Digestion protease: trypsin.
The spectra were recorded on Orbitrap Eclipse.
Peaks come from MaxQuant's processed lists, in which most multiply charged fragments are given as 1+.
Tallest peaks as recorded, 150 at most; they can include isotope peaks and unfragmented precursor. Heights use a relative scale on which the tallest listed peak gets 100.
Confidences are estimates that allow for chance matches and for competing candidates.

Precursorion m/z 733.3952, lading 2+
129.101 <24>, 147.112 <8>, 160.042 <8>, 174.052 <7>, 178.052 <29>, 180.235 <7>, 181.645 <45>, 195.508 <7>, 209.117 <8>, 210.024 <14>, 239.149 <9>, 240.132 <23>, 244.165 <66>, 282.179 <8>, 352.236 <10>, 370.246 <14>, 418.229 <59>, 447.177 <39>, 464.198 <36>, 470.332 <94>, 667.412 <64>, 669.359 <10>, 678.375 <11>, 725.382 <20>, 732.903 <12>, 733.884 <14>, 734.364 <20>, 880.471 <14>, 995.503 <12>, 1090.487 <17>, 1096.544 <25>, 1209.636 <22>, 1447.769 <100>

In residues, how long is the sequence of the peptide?
The peptide is 13 residues long.

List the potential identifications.
QKLTDTTFLPSSK (prob. 99%)

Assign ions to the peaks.
y4	418.229
y10	1096.544
y1-H2O	129.101
b2-NH3	240.132
y11	1209.636
b3	370.246
y8	880.471
y9	995.503
y6	678.375
b3-H2O	352.236
y12++	669.359
b2-H2O	239.149
y1	147.112

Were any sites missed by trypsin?
1 missed: after K2.

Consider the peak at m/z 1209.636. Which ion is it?
The peak at m/z 1209.636 is y11: the last 11 residues (LTDTTFLPSSK), charge 1+.